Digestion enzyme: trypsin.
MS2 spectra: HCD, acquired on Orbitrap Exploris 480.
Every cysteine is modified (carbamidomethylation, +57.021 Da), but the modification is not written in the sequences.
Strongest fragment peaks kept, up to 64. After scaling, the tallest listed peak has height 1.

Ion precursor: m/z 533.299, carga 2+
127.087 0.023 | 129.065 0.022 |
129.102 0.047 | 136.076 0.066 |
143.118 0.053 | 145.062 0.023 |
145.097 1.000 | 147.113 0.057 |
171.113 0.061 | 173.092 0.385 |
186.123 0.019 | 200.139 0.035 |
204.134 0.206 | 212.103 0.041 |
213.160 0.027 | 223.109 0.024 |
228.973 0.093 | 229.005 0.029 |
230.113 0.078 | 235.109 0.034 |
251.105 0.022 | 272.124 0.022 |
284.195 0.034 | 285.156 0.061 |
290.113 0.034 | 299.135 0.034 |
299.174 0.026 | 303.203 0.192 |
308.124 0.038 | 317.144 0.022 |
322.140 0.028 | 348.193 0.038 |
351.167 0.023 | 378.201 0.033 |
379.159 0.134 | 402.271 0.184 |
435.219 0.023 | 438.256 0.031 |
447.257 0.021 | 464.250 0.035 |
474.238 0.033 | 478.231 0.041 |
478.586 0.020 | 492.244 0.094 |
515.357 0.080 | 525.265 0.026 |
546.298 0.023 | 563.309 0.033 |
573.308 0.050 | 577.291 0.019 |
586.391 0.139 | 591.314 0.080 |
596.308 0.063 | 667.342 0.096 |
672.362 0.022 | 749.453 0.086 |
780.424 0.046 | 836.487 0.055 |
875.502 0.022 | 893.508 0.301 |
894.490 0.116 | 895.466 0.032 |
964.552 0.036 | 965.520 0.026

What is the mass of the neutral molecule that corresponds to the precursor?
Neutral mass: 1064.583 Da; formula: (m/z − 1.00728) × 2.

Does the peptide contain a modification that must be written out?
No, there is none to report.

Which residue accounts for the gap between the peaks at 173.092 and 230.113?
Measured gap 57.021 versus residue mass 57.021: a match to glycine (G).

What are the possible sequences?
TAGSYAIVVGK
Chance of being right: 99%
Lower-ranked matches: none found

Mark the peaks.
y(1) 147.113, y(2) 204.134, y(3) 303.203, y(4) 402.271, y(5) 515.357, y(6) 586.391, y(7) 749.453, y(8) 836.487, y(9) 893.508, y(9)^2 447.257, y(10) 964.552, b(2) 173.092, b(3) 230.113, b(4) 317.144, y(1)-H2O 129.102, y(2)-H2O 186.123, y(9)-H2O 875.502, y(9)-H2O^2 438.256, b(3)-H2O 212.103, b(4)-H2O 299.135, a(2) 145.097, int AG 129.065, int GS 145.062, int IV 213.160, int SY-CO 223.109, int YA 235.109, int SY 251.105, int AIV 284.195, int GSY-H2O 290.113, int GSY 308.124, int SYA 322.140, int YAI 348.193, int AGSY 379.159, Imm-Y 136.076

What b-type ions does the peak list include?
b2, b3 and b4.

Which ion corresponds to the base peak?
The peak at m/z 145.097 is the ion a(2), which here means the first 2 residues (TA), charge 1+, minus CO.